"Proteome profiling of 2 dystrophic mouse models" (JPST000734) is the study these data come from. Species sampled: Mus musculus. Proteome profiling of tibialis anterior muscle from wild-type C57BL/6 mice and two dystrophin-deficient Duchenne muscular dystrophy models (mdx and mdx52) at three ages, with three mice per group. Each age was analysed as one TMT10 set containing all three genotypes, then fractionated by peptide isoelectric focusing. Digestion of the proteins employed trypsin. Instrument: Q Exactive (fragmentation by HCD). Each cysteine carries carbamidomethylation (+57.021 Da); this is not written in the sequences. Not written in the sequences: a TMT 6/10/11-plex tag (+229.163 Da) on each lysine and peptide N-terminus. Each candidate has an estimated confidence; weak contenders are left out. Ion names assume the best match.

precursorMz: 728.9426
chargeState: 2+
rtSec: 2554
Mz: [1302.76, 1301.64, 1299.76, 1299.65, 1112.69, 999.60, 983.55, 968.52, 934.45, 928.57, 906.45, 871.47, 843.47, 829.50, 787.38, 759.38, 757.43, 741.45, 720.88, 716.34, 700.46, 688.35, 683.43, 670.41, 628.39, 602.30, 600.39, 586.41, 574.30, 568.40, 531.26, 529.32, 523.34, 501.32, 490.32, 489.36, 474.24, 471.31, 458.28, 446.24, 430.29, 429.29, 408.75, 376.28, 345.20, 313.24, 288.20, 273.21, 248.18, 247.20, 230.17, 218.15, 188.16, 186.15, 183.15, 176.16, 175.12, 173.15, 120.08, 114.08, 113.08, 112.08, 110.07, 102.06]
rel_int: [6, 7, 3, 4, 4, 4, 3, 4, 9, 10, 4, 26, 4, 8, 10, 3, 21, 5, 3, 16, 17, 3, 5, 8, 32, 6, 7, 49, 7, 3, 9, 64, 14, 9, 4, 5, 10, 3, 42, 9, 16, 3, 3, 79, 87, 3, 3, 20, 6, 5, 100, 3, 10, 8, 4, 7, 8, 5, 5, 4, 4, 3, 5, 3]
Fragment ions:
m/z 376.28: y1 +K
m/z 489.36: y2 +I
m/z 586.41: y3 +P
m/z 700.46: y4 +N
m/z 829.50: y5 +E
m/z 928.57: y6 +V
m/z 999.60: y7 +A
m/z 1112.69: y8 +L
m/z 345.20: b1 +D
m/z 458.28: b2 +L
m/z 529.32: b3 +A
m/z 628.39: b4 +V
m/z 757.43: b5 +E
m/z 871.47: b6 +N
m/z 968.52: b7 +P
m/z 568.40: y3-H2O
m/z 683.43: y4-NH3
m/z 430.29: a2
m/z 501.32: a3
m/z 600.39: a4
m/z 843.47: a6
m/z 102.06: imm E
m/z 230.17: intact tag
Rank 1: DLAVENPIK [0.99]
PTMs: only the fixed ones; Molecular formula: C60[13C]8H115N13[15N]2O19; Calculated mass: 1455.8703 Da; Mass error: +0.3 ppm; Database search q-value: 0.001; Protein: Mitochondrial chaperone BCS1 (Bcs1l, Q9CZP5); Protein positions: 292-300; Neutral mass: 1455.871 Da
Looks chimeric with: DEGANAFFK/2 at m/z 728.90, with b2 474.24, y2 523.34, b3 531.26, b4 602.30, y3 670.41, b5 716.34, y4 741.45, b6 787.38, b7 934.45, y7 983.55